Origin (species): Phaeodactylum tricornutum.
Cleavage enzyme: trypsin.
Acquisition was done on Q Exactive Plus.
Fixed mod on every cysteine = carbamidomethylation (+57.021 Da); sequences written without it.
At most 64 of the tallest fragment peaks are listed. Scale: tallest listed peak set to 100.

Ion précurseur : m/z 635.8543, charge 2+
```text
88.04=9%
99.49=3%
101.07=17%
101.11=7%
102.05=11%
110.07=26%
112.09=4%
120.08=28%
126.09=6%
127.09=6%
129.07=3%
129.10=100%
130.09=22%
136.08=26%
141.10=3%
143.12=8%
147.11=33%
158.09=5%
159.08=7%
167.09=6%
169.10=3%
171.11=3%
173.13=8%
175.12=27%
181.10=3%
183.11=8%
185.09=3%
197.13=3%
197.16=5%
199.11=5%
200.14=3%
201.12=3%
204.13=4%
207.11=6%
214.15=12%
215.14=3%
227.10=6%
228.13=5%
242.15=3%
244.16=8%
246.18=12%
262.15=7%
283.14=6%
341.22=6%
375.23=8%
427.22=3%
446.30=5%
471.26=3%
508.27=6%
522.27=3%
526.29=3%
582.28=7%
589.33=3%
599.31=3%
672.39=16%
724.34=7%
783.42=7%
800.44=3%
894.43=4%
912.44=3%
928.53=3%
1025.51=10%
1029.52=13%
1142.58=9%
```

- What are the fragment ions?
  147.11 y1
246.18 y2
446.30 y4
672.39 y6
800.44 y7
1029.52 y9
471.26 b4
599.31 b5
912.44 b8
129.10 y1-H2O
130.09 y1-NH3
783.42 y7-NH3
582.28 b5-NH3
894.43 b8-H2O
101.11 a1
427.22 int PESL
526.29 int PESLV
88.04 Imm-D
101.07 Imm-Q
102.05 Imm-E

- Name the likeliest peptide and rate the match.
  KLNDQPESLVK 99%

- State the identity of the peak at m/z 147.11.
  mz=147.11; ion=y1; description=the last residue (K), charge 1+

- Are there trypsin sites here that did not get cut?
  Uncut after K1; total 1.